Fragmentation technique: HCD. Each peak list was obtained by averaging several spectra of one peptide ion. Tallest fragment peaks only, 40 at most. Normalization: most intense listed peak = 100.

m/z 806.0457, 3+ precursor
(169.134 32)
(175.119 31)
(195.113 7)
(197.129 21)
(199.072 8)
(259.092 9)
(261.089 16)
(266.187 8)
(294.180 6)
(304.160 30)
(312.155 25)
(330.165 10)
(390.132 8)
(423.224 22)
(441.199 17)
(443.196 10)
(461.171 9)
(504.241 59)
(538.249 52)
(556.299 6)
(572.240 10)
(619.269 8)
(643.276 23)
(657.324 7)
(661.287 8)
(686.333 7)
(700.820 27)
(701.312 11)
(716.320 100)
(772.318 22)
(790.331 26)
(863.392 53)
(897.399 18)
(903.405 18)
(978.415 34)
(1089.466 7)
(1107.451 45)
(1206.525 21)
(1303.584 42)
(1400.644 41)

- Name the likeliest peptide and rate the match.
  ESIMEEALLPPVEDFPDAEER
Est. probability: 98%

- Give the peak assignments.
  y1 +R	175.12
y2 +E	304.16
y4 +AE	504.24
y5 +D	619.27
y6 +P	716.32
y7 +F	863.39
y8 +D	978.42
y9 +E	1107.45
y10 +V	1206.53
y11 +P	1303.58
y12 +P	1400.64
y12²⁺	700.82
b3 +ESI	330.17
b7	790.33
b8 +L	903.41
b2-H2O	199.07
b3-H2O	312.16
b4-H2O	443.20
b5-H2O	572.24
b7-H2O	772.32
PV-CO internal	169.13
PP internal	195.11
PV internal	197.13
EE internal	259.09
ME internal	261.09
PPV internal	294.18
MEE internal	390.13
PPVE internal	423.22
PVED internal	441.20
MEEA internal	461.17
PPVED internal	538.25
y12²⁺+i	701.31